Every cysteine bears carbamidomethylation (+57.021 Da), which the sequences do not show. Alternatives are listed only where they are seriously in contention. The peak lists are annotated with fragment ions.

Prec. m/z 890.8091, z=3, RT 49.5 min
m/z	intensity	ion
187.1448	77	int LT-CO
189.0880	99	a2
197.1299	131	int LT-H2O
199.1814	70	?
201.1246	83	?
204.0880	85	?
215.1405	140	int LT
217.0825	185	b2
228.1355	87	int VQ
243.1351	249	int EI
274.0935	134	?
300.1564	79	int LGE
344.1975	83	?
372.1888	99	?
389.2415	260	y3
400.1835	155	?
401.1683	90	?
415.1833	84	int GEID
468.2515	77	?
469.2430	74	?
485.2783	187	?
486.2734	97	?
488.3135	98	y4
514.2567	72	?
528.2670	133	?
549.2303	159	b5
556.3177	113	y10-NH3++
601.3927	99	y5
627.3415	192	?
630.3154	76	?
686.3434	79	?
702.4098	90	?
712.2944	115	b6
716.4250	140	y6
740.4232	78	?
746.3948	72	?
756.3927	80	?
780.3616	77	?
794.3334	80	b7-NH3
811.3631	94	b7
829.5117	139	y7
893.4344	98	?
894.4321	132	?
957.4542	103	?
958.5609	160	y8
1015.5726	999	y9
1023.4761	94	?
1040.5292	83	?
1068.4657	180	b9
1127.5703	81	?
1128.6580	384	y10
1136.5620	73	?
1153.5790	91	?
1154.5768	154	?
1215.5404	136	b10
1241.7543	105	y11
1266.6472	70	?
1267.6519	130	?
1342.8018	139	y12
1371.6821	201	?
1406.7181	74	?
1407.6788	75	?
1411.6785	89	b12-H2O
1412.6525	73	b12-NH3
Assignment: SEFNAYVQEFLTLLGEIDLVLEK (0.99)
PTMs: none
Calculated mass: 2669.3840 Da
Error: +8.0 ppm
Intensity explained: 56%
Bonds covered: 16 of 22
Neutral mass: 2669.405 Da
Residues whose order the peaks leave open: S1-E2, F3-A5, Q8-E9, L21-K23

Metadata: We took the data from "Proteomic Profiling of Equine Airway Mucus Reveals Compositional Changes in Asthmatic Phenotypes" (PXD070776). Sample organism: Equus caballus. Sample conditions: material: airway mucus from bronchoalveolar lavage fluid; extract: Alcian Blue precipitated mucus pellet, FASP tryptic digest. Digestion of the proteins employed trypsin. Precursors were fragmented using HCD; instrument: Q Exactive HF.